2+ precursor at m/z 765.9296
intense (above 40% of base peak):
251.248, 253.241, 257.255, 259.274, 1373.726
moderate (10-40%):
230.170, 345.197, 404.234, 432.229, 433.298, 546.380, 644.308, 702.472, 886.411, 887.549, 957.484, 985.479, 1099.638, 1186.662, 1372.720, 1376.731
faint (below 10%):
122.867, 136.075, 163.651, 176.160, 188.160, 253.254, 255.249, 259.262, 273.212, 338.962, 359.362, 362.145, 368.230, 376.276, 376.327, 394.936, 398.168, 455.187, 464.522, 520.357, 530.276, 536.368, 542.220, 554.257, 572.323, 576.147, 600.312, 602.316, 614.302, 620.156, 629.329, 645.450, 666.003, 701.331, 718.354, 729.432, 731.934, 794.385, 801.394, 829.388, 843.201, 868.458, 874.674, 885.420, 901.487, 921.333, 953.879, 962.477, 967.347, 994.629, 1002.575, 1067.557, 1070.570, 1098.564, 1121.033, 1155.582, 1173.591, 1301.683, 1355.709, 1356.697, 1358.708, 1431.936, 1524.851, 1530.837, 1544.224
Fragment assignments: y1 +K(+229.16) (376.276), y2 +G (433.298), y3 +L (546.380), y4 +V (645.450), y5 +G (702.472), y7 +GQ (887.549), y8 +D (1002.575), y9 +P (1099.638), y10 +S (1186.662), b1 +(+229.16)-D (345.197), b2 +S (432.229), b4 +PD (644.308), b5 +G (701.331), b6 +Q (829.388), b7 +G (886.411), b8 +V (985.479), b9 +L (1098.564), b10 +G (1155.582), a2 (404.234), a6 (801.394), a8 (957.484), a9 (1070.570), int PDGQ (398.168), int PDGQG (455.187), int PDGQGV (554.257), cleaved tag (230.170)
Candidate: (+229.16)-DSPDGQGVLGK(+229.16)
Conf.: 99%
Competing matches: nothing close
PTMs: a TMT 6/10/11-plex tag on the N-terminus and a TMT 6/10/11-plex tag on K11
Elemental formula: C60[13C]8H113N15[15N]2O22
Theoretical neutral mass: 1529.8455 Da
Precursor mass error: -0.6 ppm
Intensity explained: 41%
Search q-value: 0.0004
Taxon: Mytilus galloprovincialis

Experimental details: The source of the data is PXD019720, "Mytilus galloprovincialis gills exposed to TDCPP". Species of origin: Mytilus galloprovincialis. Conditions of this sample: run type: fraction series; material: gills; mixed conditions: control, solvent control (acetone) and TDCPP 10 µg/L at 7 and 28 days; extract: high pH reversed-phase peptide fraction; fraction: fraction 3. Digestion protease: trypsin. Mass spectrometer used: LTQ Orbitrap Elite.